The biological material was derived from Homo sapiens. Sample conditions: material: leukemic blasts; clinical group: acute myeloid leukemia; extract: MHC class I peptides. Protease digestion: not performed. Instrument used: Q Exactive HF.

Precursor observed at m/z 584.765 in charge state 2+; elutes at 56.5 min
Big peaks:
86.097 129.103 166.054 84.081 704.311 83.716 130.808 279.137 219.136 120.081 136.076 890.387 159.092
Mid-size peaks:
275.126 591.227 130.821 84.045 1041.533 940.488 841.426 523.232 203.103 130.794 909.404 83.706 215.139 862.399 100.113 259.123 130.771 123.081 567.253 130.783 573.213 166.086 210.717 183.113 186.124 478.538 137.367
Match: HHSNDIWIM(ox)
Probability: 0.99
Calculated monoisotopic mass: 1167.5131 Da; Backbone bonds with an ion: 5 of 8; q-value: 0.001; Source protein: Purine nucleoside phosphorylase LACC1 (LACC1, Q8IV20); Location: 249-257; Taxon: Homo sapiens; Neutral mass: 1167.515 Da
Ion assignments:
* 86.097 = Imm-L/I
* 159.092 = Imm-W
* 166.054 = y1
* 215.139 = y2-CH4SO
* 275.126 = b2
* 279.137 = y2
* 573.213 = b5-H2O
* 591.227 = b5
* 704.311 = b6
* 862.399 = a7
* 890.387 = b7